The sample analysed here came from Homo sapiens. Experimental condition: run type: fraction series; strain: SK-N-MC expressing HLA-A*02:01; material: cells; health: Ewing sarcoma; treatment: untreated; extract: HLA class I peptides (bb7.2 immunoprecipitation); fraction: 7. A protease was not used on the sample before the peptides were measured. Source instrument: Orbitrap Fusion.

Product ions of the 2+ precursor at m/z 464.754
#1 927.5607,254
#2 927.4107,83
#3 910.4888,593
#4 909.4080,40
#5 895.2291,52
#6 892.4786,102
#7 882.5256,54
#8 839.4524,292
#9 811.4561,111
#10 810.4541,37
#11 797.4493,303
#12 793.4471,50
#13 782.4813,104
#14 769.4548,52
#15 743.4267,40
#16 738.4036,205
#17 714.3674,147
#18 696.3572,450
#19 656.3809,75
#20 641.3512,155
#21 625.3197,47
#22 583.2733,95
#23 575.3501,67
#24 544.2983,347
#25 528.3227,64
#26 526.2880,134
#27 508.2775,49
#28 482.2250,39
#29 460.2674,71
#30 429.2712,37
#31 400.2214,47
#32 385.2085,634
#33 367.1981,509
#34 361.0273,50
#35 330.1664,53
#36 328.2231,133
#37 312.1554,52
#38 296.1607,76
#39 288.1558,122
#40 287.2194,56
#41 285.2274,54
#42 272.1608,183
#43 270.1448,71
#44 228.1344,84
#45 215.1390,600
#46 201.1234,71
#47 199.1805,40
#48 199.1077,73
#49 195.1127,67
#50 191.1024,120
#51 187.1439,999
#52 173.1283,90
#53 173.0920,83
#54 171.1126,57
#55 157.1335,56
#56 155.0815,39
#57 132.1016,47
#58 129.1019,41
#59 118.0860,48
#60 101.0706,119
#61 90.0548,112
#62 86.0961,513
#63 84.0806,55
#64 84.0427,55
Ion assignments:
| m/z | ion |
|---|---|
| 86.0961 | imm. L/I |
| 90.0548 | y1 |
| 171.1126 | internal PT-CO |
| 173.0920 | y2-H2O |
| 187.1439 | a2 |
| 191.1024 | y2 |
| 195.1127 | internal PP |
| 199.1077 | internal PT |
| 215.1390 | b2 |
| 270.1448 | y3-H2O |
| 288.1558 | y3 |
| 296.1607 | internal PPT |
| 312.1554 | internal LTD-H2O |
| 328.2231 | b3 |
| 330.1664 | internal LTD |
| 367.1981 | y4-H2O |
| 385.2085 | y4 |
| 429.2712 | b4 |
| 482.2250 | y5-H2O |
| 526.2880 | b5-H2O |
| 544.2983 | b5 |
| 583.2733 | y6-H2O |
| 641.3512 | b6 |
| 696.3572 | y7-H2O |
| 714.3674 | y7 |
| 738.4036 | b7 |
| 811.4561 | a8 |
| 839.4524 | b8 |
Assignment: TLLTDPPTA (confidence 0.99)
Modified residues: none
Monoisotopic mass: 927.4913 Da
Intensity explained: 66%
Bonds covered: 7 of 8
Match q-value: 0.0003
Protein: Vacuolar protein sorting-associated protein 11 homolog (VPS11, Q9H270)
Position in protein: 911-919
Precursor neutral mass: 927.493 Da